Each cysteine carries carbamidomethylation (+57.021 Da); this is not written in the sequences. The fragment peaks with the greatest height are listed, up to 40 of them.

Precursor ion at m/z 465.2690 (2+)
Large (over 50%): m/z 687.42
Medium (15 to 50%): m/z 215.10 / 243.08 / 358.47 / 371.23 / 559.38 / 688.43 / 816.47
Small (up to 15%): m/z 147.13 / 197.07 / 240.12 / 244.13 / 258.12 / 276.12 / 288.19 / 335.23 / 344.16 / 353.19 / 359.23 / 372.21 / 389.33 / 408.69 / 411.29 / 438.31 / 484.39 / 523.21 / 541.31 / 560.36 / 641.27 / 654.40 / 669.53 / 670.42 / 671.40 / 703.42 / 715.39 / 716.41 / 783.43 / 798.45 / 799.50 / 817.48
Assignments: y1 (147.13), y2 (276.12), y3 (389.33), y5 (559.38), y6 (687.42), y7 (816.47), b2 (243.08), b3 (371.23), b4 (484.39), b6 (654.40), b7 (783.43), y2-H2O (258.12), y6-H2O (669.53), y6-NH3 (670.42), y7-H2O (798.45), b3-H2O (353.19), b5-H2O (523.21), a2 (215.10), y5 iso1 (560.36), y6-NH3 iso1 (671.40), y6 iso1 (688.43), y7 iso1 (817.48)
Candidate sequences:
- IEQIGIEK	0.99
Mods: none
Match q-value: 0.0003
Organism: Mesomycoplasma hyopneumoniae
Neutral mass: 928.523 Da

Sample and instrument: The study's record names Mesomycoplasma hyopneumoniae 232 and Mycoplasma feriruminatoris. The peptides result from digestion with trypsin. Acquisition: CID on LTQ Orbitrap Velos. MS2 resolution: low (0.5 m/z tolerance).